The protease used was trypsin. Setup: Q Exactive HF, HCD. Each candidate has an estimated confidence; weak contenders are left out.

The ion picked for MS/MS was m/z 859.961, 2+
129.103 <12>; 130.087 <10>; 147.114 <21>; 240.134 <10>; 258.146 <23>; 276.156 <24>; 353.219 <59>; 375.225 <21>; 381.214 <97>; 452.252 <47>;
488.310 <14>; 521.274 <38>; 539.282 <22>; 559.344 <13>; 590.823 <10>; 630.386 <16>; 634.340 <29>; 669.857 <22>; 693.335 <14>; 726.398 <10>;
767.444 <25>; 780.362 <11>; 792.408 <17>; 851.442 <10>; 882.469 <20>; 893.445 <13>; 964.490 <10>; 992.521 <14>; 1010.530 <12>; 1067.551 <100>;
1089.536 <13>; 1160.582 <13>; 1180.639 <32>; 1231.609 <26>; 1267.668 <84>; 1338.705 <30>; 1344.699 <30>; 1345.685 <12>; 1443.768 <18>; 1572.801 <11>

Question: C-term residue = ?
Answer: It is lysine (K).

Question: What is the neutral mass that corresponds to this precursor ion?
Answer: The calculation (m/z − 1.00728) × 2 returns 1717.907 Da.

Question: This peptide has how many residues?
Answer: 17 residues long.

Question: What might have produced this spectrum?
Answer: [Gln->pyro-Glu]-QGVLASLGQDHAALVEK (very strong, 99%)

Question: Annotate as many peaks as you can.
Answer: 129.103: y1-H2O, 130.087: y1-NH3, 147.114: y1, 240.134: a3, 258.146: y2-H2O, 276.156: y2, 353.219: a4, 375.225: y3, 381.214: b4, 452.252: b5, 488.310: y4, 521.274: b6-H2O, 539.282: b6, 559.344: y5, 590.823: y11++, 630.386: y6, 634.340: y12++, 669.857: y13++, 726.398: y14++, 767.444: y7, 851.442: precursor-NH3++, 882.469: y8, 992.521: y9-H2O, 1010.530: y9, 1067.551: y10, 1089.536: b11, 1160.582: b12, 1180.639: y11, 1231.609: b13, 1267.668: y12, 1338.705: y13, 1344.699: b14, 1443.768: b15, 1572.801: b16

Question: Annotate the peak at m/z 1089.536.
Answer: The peak at m/z 1089.536 is the ion b11, which here means the first 11 residues (QGVLASLGQDH), charge 1+.